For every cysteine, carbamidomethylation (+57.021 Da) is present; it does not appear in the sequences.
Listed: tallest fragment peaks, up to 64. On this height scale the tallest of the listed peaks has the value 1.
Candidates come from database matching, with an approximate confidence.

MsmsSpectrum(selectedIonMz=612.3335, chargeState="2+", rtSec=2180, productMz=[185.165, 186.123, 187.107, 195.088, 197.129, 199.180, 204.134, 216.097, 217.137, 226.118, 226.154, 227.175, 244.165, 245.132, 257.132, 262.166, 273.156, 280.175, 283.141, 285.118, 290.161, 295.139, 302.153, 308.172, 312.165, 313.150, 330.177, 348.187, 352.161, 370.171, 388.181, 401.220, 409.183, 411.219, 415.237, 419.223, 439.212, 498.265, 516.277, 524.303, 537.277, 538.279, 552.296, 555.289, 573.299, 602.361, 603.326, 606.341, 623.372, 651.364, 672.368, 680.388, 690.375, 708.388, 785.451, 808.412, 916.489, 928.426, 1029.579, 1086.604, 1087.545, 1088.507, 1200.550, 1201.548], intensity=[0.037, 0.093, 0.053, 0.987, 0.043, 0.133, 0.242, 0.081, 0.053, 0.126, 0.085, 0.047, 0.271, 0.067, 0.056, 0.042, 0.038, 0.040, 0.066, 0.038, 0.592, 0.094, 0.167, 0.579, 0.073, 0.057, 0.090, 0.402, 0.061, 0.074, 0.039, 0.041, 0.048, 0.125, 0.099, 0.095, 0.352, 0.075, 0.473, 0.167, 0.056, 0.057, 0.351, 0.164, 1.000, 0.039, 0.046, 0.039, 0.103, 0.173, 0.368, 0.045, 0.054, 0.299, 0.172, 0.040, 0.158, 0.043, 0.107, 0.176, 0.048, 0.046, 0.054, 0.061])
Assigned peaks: 204.134 -> y2 | 348.187 -> y4 | 419.223 -> y5 | 516.277 -> y6 | 573.299 -> y7 | 672.368 -> y8 | 785.451 -> y9 | 916.489 -> y10 | 1029.579 -> y11 | 1086.604 -> y12 | 195.088 -> b2 | 308.172 -> b3 | 439.212 -> b4 | 552.296 -> b5 | 651.364 -> b6 | 708.388 -> b7 | 186.123 -> y2-18 | 187.107 -> y2-17 | 273.156 -> y3-18 | 330.177 -> y4-18 | 498.265 -> y6-18 | 555.289 -> y7-18 | 290.161 -> b3-18 | 690.375 -> b7-18 | 280.175 -> a3 | 411.219 -> a4 | 524.303 -> a5 | 623.372 -> a6 | 680.388 -> a7 | 603.326 -> parent-18^2 | 216.097 -> int AGS | 217.137 -> int LM-28 | 226.118 -> int GPA | 245.132 -> int LM | 283.141 -> int GPAG | 302.153 -> int GLM | 313.150 -> int PAGS | 370.171 -> int PAGSG | 401.220 -> int MLVG | 415.237 -> int GLML
Leading candidate: HGLMLVGPAGSGK (secure, 99%)
Elemental formula: C53H90N16O15S; Theoretical neutral mass: 1222.6492 Da; Error: +2.6 ppm; Cleavages seen: 10 of 12; Taxon: Leishmania mexicana; Neutral mass: 1222.652 Da; Stretches of unproven order: G10-S11, G12-K13

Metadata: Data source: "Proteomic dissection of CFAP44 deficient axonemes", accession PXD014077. The origin of the sample is Leishmania mexicana MHOM/GT/2001/U1103. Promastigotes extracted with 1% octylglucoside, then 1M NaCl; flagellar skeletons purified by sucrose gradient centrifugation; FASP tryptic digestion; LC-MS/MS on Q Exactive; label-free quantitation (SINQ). The sample: strain: MHOM/GT/2001/U1103 Cas9 T7; material: flagellar skeletons (axonemes) of promastigotes; genotype: parental (Cas9 T7); extract: detergent- and salt-insoluble flagellar skeleton fraction. Enzyme: trypsin. How were the spectra acquired? On Q Exactive, using HCD.